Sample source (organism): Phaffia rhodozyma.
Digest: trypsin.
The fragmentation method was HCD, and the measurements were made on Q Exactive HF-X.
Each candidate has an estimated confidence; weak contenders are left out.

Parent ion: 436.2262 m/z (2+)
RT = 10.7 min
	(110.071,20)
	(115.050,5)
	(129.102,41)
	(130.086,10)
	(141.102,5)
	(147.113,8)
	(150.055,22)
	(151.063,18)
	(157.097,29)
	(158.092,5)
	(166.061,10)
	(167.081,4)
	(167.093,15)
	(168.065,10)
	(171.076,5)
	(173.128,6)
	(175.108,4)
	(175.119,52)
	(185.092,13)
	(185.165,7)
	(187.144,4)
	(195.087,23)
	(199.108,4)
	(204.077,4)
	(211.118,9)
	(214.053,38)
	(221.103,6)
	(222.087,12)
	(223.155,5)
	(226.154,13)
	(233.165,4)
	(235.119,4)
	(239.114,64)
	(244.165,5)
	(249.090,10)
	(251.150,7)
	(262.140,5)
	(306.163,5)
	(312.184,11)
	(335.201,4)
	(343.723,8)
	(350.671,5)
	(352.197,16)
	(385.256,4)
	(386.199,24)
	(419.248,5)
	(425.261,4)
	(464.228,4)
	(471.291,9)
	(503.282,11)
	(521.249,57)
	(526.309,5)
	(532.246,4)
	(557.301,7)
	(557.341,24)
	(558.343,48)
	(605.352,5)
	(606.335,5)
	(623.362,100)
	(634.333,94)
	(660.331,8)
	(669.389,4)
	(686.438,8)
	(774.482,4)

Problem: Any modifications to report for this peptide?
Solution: Yes; oxidation on M2.

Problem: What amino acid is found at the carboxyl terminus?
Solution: Arginine (R).

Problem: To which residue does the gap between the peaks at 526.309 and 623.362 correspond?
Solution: Difference 97.053, in line with proline (P) (residue mass 97.053).

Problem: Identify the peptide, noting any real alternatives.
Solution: TM(ox)PTLHR (0.95)

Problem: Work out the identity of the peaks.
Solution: 110.071 = H immonium; 158.092 = y1-NH3; 175.119 = y1; 185.092 = b2-CH4SO; 249.090 = b2; 312.184 = y5++; 352.197 = internal TLH; 425.261 = y3; 526.309 = y4; 605.352 = y5-H2O; 606.335 = y5-NH3; 623.362 = y5